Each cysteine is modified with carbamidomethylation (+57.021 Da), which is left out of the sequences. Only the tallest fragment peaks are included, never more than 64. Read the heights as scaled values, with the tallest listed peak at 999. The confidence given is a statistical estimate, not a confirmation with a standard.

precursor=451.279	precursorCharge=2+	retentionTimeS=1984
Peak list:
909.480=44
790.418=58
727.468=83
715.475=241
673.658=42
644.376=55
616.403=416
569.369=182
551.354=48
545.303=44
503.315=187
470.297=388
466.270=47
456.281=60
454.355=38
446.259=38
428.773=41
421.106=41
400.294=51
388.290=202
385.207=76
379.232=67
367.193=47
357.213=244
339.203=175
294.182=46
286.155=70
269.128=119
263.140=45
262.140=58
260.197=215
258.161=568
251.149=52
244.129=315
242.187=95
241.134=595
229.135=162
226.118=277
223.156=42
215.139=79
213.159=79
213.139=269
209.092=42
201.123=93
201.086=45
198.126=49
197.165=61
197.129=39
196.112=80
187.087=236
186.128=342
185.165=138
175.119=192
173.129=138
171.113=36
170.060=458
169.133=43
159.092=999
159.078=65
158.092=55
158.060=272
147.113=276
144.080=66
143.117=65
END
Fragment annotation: y1+ (147.113), imm W (159.092), y2-H2O+ (242.187), a2+ (258.161), y2+ (260.197), b2+ (286.155), internal LDK (357.213), y3+ (388.290), internal VLDK (456.281), internal LDKL (470.297), y4+ (503.315), y5+ (616.403), y6+ (715.475)
Best match: WVLDKLK (confidence 99%)
Chemical formula: C44H72N10O10
Calculated monoisotopic mass: 900.5433 Da
Share of listed intensity explained: 40%
Bonds covered: 6 of 6
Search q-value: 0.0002
Neutral mass: 900.543 Da
Termini: one end was not made by the enzyme
Residues whose order the peaks leave open: none

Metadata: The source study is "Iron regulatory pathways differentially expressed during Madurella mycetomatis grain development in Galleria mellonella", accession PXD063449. The sample derives from Madurella mycetomatis. Conditions of this sample: strain: MM55; material: mycelia; treatment: iron limitation; time: 7 days; medium: iron-deplete yeast nitrogen base with glucose and glutamine, pH 6.5; extract: SDS lysate, FASP tryptic digest. Enzyme used for proteolysis: trypsin. The fragmentation method was HCD, and the measurements were made on Q Exactive.